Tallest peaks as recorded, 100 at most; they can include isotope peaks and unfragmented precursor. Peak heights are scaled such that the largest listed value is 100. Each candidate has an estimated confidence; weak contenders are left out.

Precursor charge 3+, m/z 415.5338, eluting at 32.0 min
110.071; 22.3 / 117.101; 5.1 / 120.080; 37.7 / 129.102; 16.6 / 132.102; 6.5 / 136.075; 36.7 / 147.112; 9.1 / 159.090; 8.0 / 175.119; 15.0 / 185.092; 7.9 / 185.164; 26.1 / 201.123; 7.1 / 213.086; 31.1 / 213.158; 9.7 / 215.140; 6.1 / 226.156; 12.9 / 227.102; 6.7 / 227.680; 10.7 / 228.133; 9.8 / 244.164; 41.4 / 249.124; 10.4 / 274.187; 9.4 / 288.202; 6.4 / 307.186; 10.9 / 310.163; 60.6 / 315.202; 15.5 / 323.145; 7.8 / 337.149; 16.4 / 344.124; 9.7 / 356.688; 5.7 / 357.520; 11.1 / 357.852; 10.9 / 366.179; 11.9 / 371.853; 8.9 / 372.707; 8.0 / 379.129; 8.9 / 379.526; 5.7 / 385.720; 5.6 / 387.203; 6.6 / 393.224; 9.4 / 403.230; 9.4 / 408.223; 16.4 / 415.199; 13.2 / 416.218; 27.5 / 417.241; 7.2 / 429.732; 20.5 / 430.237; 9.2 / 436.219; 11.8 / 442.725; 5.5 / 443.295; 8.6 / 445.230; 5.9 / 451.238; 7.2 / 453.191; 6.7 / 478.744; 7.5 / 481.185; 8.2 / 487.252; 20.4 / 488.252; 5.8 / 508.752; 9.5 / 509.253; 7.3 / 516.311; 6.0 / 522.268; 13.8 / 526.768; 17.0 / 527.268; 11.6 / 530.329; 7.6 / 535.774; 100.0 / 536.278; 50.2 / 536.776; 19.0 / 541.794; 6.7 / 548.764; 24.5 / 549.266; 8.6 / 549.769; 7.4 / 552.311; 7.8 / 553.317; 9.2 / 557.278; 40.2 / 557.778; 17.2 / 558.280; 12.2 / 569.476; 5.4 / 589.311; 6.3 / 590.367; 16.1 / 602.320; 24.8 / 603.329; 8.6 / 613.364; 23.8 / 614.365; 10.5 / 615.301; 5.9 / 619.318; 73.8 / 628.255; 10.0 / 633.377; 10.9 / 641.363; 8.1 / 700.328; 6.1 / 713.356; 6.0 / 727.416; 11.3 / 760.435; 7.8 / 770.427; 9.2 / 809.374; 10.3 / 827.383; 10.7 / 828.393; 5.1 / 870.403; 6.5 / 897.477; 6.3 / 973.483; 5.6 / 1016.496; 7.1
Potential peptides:
* MPDMHFK[Carbamyl]APK (tentative, 40%)
Measured neutral mass: 1243.580 Da
Assignments:
ion	m/z
y1	147.112
y2	244.164
y3	315.202
y5	633.377
y6	770.427
y6^2+	385.720
y7^2+	451.238
y8	1016.496
y8^2+	508.752
y9^2+	557.278
y9^3+	371.853
b3	344.124
y1-H2O	129.102
y2-H2O	226.156
y7-NH3^2+	442.725
y9-NH3^2+	548.764
internal PDMH	481.185
internal HFK[Carbamyl]A	527.268
internal PDMHF	628.255
immonium H	110.071
immonium F	120.080
y8^2+ isotope	509.253
y9-NH3^2+ isotope	549.266
y9-NH3^2+ 2nd isotope	549.769
y9^2+ isotope	557.778
y9^2+ 2nd isotope	558.280

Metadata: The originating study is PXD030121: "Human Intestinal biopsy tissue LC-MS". The sample analysed here came from Homo sapiens. Biopsy ground in liquid nitrogen, TCA/acetone precipitation, urea solubilisation, reduction/alkylation, trypsin digestion; EASY-nLC 1200 nanoflow LC, Orbitrap Exploris 480, label-free. Conditions of this sample: material: colon biopsy tissue; clinical group: severe ulcerative colitis; treatment: none (no infliximab history). Digestion: trypsin. MS instrument: Orbitrap Exploris 480 | fragmentation: HCD.